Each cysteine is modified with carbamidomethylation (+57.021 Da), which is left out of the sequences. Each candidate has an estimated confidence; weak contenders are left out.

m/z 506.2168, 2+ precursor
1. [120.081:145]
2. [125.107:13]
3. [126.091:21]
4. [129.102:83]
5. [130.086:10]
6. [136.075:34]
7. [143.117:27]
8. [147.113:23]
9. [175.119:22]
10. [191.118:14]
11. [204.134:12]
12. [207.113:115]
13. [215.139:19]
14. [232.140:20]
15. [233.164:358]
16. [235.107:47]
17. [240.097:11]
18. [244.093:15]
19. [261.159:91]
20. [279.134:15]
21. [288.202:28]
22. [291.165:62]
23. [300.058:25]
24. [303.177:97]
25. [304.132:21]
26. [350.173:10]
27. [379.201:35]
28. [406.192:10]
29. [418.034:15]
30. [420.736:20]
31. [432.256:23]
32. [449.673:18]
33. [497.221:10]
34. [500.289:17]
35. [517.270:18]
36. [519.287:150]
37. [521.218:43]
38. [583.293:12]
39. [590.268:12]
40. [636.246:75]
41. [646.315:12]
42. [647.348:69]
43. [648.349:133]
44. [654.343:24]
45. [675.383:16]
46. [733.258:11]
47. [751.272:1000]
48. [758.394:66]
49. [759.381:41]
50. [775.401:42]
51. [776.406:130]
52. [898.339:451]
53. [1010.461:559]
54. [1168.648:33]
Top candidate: LFDDDDSGK 99%
Organism: Mus musculus; Observed mass: 1010.419 Da
Matched peaks:
immonium F 120.08
y1-H2O 129.10
y1-NH3 130.09
y1 147.11
y2 204.13
a2 233.16
b2 261.16
y3 291.17
y4 406.19
y8++ 449.67
y5 521.22
y6 636.25
y7-H2O 733.26
y7 751.27
y8 898.34

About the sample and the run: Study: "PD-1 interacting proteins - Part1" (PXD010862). Organism: Mus musculus. Recorded for this sample: material: CD4+ effector T cells; extract: Strep-Tactin affinity purification of PD-1 complexes. Proteolysis: trypsin. Measured on Orbitrap Fusion Lumos. The software merged each recognised isotope cluster into one peak at charge 1.